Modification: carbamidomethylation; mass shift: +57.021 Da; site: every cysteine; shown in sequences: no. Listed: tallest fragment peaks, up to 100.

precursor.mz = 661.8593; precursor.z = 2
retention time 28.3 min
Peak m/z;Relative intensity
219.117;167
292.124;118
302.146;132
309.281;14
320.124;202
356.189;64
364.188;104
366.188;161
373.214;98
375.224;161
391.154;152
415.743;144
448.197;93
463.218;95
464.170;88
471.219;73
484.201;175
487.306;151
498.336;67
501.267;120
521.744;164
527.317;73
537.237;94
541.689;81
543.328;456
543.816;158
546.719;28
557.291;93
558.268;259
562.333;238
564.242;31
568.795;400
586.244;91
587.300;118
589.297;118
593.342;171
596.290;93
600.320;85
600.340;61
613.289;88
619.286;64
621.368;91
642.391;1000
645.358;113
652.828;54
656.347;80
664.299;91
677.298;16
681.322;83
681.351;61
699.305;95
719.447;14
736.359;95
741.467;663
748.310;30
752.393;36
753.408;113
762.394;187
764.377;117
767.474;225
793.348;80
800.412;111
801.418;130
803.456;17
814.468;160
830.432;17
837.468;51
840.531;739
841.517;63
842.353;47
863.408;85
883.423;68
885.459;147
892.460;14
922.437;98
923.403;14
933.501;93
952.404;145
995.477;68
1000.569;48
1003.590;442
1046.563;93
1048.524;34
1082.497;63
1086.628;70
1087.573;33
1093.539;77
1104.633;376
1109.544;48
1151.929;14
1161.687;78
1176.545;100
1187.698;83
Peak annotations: y3+ +PTR = 373.214, y5+ +GL = 543.328, y6+ +V = 642.391, y7+ +V = 741.467, y8+ +V = 840.531, y9+ +Y = 1003.590, y10+ +T = 1104.633, b3+ +M[+15.9949]AT = 320.124, b6+ +YVV = 681.322, y3-NH3+ = 356.189, y10-H2O+ = 1086.628, y10-H2O++ = 543.816, b5-H2O+ = 564.242, b7-H2O+ = 762.394, internal-TYV = 364.188
Interpretation: M[+15.9949]ATYVVVGLPTR
Confidence: firm
Modified residues: oxidation on M1
Calculated mass: 1321.7064 Da
Error: -1.8 ppm
Cleavages seen: 7 of 11
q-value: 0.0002
Measured neutral mass: 1321.704 Da
Residues whose order the peaks leave open: M1-A2, G8-L9, P10-R12

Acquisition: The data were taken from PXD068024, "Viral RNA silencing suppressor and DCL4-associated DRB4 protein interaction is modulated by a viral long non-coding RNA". Material from Nicotiana benthamiana was analysed. Experimental condition: material: leaf; treatment: TurboID-EYFP-p14 (bait); extract: streptavidin enrichment of biotinylated proteins; dose: 200 µM biotin; time: 40 h post-infiltration plus 6 h biotin; method: timsTOF Pro 2, DDA. For digestion, trypsin was used.